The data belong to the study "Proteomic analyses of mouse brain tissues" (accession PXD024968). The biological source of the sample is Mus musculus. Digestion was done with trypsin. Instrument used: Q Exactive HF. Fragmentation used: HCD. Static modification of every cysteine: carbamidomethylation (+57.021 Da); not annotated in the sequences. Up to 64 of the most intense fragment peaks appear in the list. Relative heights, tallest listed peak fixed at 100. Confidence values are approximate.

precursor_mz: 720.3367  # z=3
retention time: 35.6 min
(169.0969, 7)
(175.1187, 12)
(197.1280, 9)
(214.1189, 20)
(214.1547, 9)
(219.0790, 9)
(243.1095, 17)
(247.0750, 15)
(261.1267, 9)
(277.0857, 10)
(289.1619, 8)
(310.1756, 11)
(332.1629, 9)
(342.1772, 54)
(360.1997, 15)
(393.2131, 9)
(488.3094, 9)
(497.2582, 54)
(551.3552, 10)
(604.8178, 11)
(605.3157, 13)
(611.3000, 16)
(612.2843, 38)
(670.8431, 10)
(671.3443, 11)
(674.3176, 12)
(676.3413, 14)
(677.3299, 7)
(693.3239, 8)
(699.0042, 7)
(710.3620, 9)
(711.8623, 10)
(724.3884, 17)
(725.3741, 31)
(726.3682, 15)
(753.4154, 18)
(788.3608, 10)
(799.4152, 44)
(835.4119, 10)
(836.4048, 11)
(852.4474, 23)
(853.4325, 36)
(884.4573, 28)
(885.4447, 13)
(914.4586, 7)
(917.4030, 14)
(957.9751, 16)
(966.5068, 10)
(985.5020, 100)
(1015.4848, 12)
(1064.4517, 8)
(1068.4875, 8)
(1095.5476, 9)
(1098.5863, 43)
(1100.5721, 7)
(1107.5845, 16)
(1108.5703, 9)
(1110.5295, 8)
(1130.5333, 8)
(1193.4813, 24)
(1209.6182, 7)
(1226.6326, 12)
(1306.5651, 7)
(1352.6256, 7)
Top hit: KMEGDLNEM[Oxidation]EIQLS[Formyl]HANR (prob. 90%)
Modifications: oxidation on M9 and formylation on S14; Calculated mass: 2157.9783 Da; Mass error: +4.6 ppm; Cleavages seen: 12 of 17; Residues whose order the peaks leave open: K1-L6
Matched peaks:
497.2582  y4
612.2843  y5
853.4325  y7
725.3741  y6
1193.4813  b10
360.1997  y3
917.4030  b8
674.3176  b6
175.1187  y1
836.4048  y7-NH3
788.3608  b7
835.4119  y7-H2O
966.5068  y8
1095.5476  y9
289.1619  y2
699.0042  prec-CH4SO^3
1306.5651  b11